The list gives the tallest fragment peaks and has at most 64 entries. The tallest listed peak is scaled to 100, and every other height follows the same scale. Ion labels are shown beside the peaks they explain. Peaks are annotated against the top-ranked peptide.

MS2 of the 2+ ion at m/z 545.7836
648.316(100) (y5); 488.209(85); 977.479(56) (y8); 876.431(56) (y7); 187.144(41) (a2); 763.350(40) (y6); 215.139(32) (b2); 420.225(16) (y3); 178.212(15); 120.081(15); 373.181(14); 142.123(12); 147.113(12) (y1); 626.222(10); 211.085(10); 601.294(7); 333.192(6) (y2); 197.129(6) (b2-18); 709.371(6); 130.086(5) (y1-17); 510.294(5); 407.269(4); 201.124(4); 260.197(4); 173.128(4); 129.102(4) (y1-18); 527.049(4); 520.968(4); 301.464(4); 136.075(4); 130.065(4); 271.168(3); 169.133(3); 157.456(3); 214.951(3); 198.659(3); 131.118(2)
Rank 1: ITIDPMSWK - very strong
Modified residues: none
Error: -0.2 ppm
Explained intensity: 62%
Bond coverage: 7 of 8
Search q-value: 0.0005
Precursor neutral mass: 1089.553 Da

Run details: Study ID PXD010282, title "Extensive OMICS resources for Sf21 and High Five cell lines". The study's record names Spodoptera frugiperda and Trichoplusia ni. Experimental condition: strain: High Five; material: cells; extract: tryptic peptides, high pH reversed-phase prefractionated; method: MaxQuant Andromeda peak list, HCD FTMS. Proteins were digested with trypsin. Peaks come from MaxQuant's processed lists, in which most multiply charged fragments are given as 1+.